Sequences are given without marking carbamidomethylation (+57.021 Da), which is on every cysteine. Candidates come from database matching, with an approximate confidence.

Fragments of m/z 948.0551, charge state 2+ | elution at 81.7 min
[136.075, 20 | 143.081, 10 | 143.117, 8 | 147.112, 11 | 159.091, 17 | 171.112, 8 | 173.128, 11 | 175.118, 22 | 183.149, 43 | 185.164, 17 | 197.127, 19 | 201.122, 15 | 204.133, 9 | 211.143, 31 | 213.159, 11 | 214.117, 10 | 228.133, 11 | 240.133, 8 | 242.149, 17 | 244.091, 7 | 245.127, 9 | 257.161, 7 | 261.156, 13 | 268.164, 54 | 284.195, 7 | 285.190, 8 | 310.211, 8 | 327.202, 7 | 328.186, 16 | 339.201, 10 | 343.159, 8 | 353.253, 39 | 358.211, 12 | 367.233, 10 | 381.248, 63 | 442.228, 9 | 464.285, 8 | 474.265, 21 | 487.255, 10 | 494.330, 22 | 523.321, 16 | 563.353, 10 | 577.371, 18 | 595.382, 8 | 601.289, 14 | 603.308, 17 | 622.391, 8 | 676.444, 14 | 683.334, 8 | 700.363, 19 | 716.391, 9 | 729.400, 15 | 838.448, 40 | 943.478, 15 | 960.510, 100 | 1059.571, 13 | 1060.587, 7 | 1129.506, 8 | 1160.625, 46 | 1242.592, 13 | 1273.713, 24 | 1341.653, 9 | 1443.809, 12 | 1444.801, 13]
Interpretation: AAVPLGLITVPFIENVNK (99%)
Formula: C89H147N21O24
Explained intensity: 51%
Bonds covered: 13 of 17
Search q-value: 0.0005
Protein: Cytochrome b6-f complex subunit 4 (petD, A0T0B7)
Position in protein: 102-119
Stretches of unproven order: G6-L7, P11-F12, N15-V16
Marked peaks:
[136.075, 20 [?] | 143.081, 10 [b2] | 143.117, 8 [?] | 147.112, 11 [y1] | 159.091, 17 [?] | 171.112, 8 [?] | 173.128, 11 [?] | 175.118, 22 [?] | 183.149, 43 [?] | 185.164, 17 [?] | 197.127, 19 [?] | 201.122, 15 [?] | 204.133, 9 [?] | 211.143, 31 [?] | 213.159, 11 [?] | 214.117, 10 [?] | 228.133, 11 [?] | 240.133, 8 [?] | 242.149, 17 [b3] | 244.091, 7 [?] | 245.127, 9 [?] | 257.161, 7 [?] | 261.156, 13 [y2] | 268.164, 54 [internal-AVP] | 284.195, 7 [internal-LGL] | 285.190, 8 [?] | 310.211, 8 [internal-VPL] | 327.202, 7 [?] | 328.186, 16 [?] | 339.201, 10 [b4] | 343.159, 8 [internal-ENV] | 353.253, 39 [?] | 358.211, 12 [internal-PFI] | 367.233, 10 [internal-VPLG] | 381.248, 63 [internal-AVPL] | 442.228, 9 [?] | 464.285, 8 [?] | 474.265, 21 [y4] | 487.255, 10 [internal-PFIE] | 494.330, 22 [internal-PLGLI] | 523.321, 16 [?] | 563.353, 10 [?] | 577.371, 18 [?] | 595.382, 8 [internal-PLGLIT] | 601.289, 14 [?] | 603.308, 17 [y5] | 622.391, 8 [b7] | 676.444, 14 [?] | 683.334, 8 [?] | 700.363, 19 [internal-PFIENV] | 716.391, 9 [y6] | 729.400, 15 [?] | 838.448, 40 [?] | 943.478, 15 [y8-17] | 960.510, 100 [y8] | 1059.571, 13 [y9] | 1060.587, 7 [?] | 1129.506, 8 [?] | 1160.625, 46 [y10] | 1242.592, 13 [?] | 1273.713, 24 [y11] | 1341.653, 9 [?] | 1443.809, 12 [y13] | 1444.801, 13 [y13 isotope]]

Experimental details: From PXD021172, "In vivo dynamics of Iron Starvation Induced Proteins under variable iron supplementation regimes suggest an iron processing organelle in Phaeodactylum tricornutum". Sample origin: Phaeodactylum tricornutum. The sample: material: cells. Cleaved with trypsin. The mass spectrometer was Q Exactive Plus.